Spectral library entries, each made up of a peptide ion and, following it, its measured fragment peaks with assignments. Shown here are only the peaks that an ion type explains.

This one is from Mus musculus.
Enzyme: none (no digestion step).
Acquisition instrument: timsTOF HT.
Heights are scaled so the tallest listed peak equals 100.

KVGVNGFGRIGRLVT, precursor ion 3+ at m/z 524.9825
329.720  3 [y_6++]
458.265  3 [b_9++]
519.310  24 [prec-NH3+++]
538.322  4 [y_10++]
545.341  3 [y_5]
586.836  3 [y_11-NH3++]
587.340  3 [y_11-NH3++ M+1]
595.343  3 [y_11++]
621.375  3 [b_12++]
644.880  4 [y_12++]
645.385  4 [y_12++ M+1]
664.387  5 [y_13-H2O++]
664.888  5 [y_13-NH3++]
669.389  4 [b_13-NH3++]
673.388  100 [y_13++]
714.409  6 [y_14-NH3++]
722.926  64 [y_14++]
723.426  71 [y_14++ M+1]
854.525  2 [y_8-NH3]
Match confidence: 99%

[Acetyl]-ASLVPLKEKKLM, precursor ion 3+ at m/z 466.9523
386.238  3 [int(KEK)]
391.235  3 [y_3]
485.297  3 [y_8-NH3++]
493.812  100 [y_8++]
495.807  5 [b_9-H2O++]
519.331  3 [y_4]
543.341  52 [y_9++]
596.373  3 [int(PLKEK)]
599.879  8 [y_10++]
616.890  6 [b_11-NH3++]
625.400  10 [b_11++]
630.360  3 [y_5-H2O]
634.401  4 [y_11-H2O++]
643.401  25 [y_11++]
643.897  25 [y_11++ M+1]
724.472  5 [int(PLKEKK)]
776.476  22 [y_6]
889.558  8 [y_7]
986.608  24 [y_8]
1085.675  7 [y_9]
Match confidence: 99%